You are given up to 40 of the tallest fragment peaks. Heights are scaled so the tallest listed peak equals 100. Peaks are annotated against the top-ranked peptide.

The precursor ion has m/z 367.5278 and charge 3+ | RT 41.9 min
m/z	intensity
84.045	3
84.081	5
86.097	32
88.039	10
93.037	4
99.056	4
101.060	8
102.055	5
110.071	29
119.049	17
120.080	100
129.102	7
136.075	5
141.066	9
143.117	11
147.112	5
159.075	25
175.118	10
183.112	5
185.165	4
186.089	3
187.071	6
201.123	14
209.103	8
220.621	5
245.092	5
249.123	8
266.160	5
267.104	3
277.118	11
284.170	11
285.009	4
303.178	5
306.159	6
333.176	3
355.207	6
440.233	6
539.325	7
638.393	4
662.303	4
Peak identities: 147.112 is y1 +K, 284.170 is y2 +H, 355.207 is y3 +A, 539.325 is y5 +AL, 638.393 is y6 +V, 187.071 is b2 +DA, 129.102 is y1-H2O, 266.160 is y2-H2O, 88.039 is a1, 159.075 is a2, 209.103 is internal AH, 249.123 is internal FE-CO, 277.118 is internal FE, 84.045 is imm. E-H2O, 84.081 is imm. K-NH3, 86.097 is imm. L/I, 102.055 is imm. E, 110.071 is imm. H, 120.080 is imm. F
Likeliest peptide: DAFEVALAHK, 0.99
Modified residues: none
Chemical formula: C50H77N13O15
Precursor error: -4.2 ppm
Backbone bonds with an ion: 6 of 9
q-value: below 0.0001
Protein match: Glutamyl-tRNA reductase (hemA, A0A0K2GC53)
Position in protein: 124-133
Residues the ladder does not order: D1-A2, F3-E4, A6-L7

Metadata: Sample from Nitrospira moscoviensis. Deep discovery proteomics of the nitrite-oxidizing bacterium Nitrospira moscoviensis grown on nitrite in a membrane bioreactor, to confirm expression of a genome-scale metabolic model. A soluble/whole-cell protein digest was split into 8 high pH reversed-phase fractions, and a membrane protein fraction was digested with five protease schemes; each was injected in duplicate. Protease used: trypsin. The data come from Q Exactive.